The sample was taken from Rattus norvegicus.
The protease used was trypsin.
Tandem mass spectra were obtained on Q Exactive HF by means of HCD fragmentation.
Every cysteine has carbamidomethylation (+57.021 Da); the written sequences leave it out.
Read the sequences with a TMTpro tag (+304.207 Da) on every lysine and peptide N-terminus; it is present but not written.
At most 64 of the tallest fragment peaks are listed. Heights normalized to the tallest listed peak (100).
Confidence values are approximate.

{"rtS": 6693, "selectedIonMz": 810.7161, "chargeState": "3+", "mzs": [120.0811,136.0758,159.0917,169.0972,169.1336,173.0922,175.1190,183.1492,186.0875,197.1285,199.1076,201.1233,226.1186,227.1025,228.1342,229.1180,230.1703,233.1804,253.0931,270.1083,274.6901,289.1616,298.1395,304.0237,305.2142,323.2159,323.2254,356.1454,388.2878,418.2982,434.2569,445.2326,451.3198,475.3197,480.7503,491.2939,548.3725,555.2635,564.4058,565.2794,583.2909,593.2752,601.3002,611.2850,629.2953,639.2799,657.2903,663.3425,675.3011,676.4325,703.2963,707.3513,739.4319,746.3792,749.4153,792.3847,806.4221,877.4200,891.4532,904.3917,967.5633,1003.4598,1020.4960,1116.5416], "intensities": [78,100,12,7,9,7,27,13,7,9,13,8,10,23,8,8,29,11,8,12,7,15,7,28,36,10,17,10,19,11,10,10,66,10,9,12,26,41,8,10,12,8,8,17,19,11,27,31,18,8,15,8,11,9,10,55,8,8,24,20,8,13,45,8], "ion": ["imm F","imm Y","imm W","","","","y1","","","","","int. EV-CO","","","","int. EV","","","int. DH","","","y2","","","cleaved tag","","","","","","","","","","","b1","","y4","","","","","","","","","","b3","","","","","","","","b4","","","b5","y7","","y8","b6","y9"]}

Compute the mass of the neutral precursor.
Computed: 2429.126 Da. Method: (m/z − 1.00728) × 3.

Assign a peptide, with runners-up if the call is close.
WGDEVEYMLVSFDHENR 0.99

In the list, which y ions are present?
y1, y2, y4, y7, y8 and y9.

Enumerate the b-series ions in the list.
b1, b3, b4, b5 and b6.